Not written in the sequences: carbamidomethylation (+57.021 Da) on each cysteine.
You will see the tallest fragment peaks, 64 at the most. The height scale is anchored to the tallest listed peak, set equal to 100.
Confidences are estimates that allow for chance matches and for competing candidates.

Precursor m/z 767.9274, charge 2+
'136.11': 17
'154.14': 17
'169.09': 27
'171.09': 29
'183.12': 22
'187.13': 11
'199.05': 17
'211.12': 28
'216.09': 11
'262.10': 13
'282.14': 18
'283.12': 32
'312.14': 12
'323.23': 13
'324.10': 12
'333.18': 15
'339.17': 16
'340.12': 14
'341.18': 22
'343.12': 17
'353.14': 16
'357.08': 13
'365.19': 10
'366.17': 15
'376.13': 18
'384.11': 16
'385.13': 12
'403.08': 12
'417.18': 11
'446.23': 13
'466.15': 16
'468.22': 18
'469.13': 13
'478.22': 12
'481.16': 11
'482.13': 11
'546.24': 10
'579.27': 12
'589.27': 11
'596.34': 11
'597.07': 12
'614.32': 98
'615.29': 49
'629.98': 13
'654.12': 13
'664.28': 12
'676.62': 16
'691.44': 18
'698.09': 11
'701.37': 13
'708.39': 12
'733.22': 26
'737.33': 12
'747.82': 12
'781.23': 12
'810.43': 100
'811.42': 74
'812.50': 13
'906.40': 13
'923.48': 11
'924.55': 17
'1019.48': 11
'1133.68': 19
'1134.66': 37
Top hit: EGNTPLIPVPAIADK
Reliability: 99%
Modifications: none
Mass error: -0.0 ppm
Species: Trichodesmium erythraeum
Residues the ladder does not order: E1-G2, N3-T4, P5-L6, P8-V9, P10-A11, D14-K15
Assigned peaks:
ion	m/z
b2-H2O+	169.09
b2+	187.13
y2+	262.10
b3-H2O+	283.12
y3+	333.18
b4-H2O+	384.11
y4+	446.23
b5-H2O+	481.16
b5-NH3+	482.13
y6-H2O+	596.34
y6+	614.32
y6+ 13C	615.29
b7-NH3+	708.39
y8+	810.43
y9+	923.48
y11+	1133.68

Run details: organism=Trichodesmium erythraeum IMS101. Conditions of this sample: strain: IMS101. Protease for the digest: trypsin. Data were collected on Orbitrap Fusion. Fragment masses are of low resolution, good to about 0.5 m/z.